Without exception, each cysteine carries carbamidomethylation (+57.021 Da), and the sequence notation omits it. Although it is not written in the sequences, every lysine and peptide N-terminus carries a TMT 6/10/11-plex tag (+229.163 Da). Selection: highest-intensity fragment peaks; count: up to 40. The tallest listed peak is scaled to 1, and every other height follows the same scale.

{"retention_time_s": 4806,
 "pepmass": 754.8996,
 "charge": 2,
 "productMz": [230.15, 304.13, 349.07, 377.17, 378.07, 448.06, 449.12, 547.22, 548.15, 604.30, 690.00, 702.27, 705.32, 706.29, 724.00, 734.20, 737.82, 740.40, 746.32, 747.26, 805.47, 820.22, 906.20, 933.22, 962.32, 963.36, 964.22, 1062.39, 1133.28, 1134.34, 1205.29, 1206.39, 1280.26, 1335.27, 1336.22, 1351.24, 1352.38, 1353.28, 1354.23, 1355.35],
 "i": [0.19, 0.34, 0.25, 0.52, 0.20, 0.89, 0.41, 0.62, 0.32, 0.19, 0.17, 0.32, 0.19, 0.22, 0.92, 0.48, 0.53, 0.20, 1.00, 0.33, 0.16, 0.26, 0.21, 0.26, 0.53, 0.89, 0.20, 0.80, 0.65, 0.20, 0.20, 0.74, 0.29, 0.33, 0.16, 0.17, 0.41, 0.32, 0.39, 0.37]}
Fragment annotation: y2 +ER at 304.13, y7 at 747.26, y10 +GTG at 962.32, b1 +F at 377.17, b2 +A at 448.06, b3 +V at 547.22, b4 +G at 604.30, b5 +T at 705.32, a1 at 349.07
Assignment: FAVGTGGLGSEER - 99%
Mods: only the fixed ones; Theoretical neutral mass: 1507.7834 Da; Intensity explained: 24%

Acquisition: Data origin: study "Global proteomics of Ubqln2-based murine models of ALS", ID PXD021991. The study covers Homo sapiens and Mus musculus. Protease for the digest: trypsin. Spectra were acquired by CID fragmentation. The fragment scans are low resolution (about ±0.5 m/z).